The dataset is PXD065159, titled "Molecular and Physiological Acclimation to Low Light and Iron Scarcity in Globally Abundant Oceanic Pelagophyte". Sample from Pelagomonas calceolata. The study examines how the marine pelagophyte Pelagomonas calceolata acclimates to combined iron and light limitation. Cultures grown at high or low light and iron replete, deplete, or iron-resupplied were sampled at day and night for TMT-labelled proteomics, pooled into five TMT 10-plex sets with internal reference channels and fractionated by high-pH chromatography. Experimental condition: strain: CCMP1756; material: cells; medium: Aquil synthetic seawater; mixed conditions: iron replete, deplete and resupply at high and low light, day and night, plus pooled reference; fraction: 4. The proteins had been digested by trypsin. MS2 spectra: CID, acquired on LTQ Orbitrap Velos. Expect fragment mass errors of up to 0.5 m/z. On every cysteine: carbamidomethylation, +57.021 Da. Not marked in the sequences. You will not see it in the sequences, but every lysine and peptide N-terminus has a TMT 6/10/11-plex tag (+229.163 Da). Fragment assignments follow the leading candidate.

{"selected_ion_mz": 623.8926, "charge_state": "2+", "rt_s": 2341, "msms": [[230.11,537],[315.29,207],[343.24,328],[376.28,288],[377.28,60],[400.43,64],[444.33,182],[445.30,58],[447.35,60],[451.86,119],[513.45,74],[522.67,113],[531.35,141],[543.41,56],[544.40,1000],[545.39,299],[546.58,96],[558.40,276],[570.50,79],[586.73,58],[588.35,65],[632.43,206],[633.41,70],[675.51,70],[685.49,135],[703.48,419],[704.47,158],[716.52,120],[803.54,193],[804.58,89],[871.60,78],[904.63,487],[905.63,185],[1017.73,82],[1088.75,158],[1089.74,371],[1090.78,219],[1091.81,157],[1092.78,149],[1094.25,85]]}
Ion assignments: 315.29 is a1; 343.24 is b1; 376.28 is y1; 377.28 is y1 M+1; 444.33 is b2; 445.30 is b2 M+1; 447.35 is y2; 513.45 is b3-H2O; 531.35 is b3; 544.40 is y3; 545.39 is y3 M+1; 632.43 is b4; 633.41 is b4 M+1; 675.51 is a5; 685.49 is b5-H2O; 703.48 is b5; 704.47 is b5 M+1; 716.52 is y5; 803.54 is y6; 804.58 is y6 M+1; 871.60 is b7; 904.63 is y7; 905.63 is y7 M+1
Proposed sequence: ITSTAPAK
Probability correct: 99%
Chemical formula: C50[13C]8H101N11[15N]2O16
Cleavages seen: 7 of 7
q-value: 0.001
Observed mass: 1245.771 Da
Stretches of unproven order: none